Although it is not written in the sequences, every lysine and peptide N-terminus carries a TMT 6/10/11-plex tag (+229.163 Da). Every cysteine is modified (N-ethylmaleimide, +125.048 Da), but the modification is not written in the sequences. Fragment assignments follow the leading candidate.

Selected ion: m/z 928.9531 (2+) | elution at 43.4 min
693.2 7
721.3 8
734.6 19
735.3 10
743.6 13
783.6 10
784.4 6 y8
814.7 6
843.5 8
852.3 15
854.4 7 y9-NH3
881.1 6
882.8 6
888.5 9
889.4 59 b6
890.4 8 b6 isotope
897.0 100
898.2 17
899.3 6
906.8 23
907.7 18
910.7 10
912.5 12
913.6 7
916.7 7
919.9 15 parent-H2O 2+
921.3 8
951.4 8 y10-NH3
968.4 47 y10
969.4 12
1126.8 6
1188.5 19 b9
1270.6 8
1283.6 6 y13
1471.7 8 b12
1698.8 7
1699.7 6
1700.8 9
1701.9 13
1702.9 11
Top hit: TDQPSMPSDPSVNGPV
Estimated probability: 0.90
PTMs: only the fixed ones | Elemental formula: C75[13C]4H126N19[15N]O29S | Theoretical neutral mass: 1855.8825 Da | Mass error: +4.9 ppm | Explained intensity: 32% | Cleavages seen: 5 of 15 | Protein's organism: Mus musculus | Order not fixed by the main ion series: T1-Q3, P4-M6, P7-S8, P10-V12, N13-V16

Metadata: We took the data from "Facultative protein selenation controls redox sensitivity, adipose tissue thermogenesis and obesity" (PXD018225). The biological material was derived from Mus musculus. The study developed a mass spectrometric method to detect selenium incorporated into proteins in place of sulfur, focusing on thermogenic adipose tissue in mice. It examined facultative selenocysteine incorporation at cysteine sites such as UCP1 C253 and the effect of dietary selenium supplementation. The digesting enzyme was trypsin. The fragmentation method was CID, and the measurements were made on LTQ Orbitrap Velos. Fragment masses are of low resolution, good to about 0.5 m/z.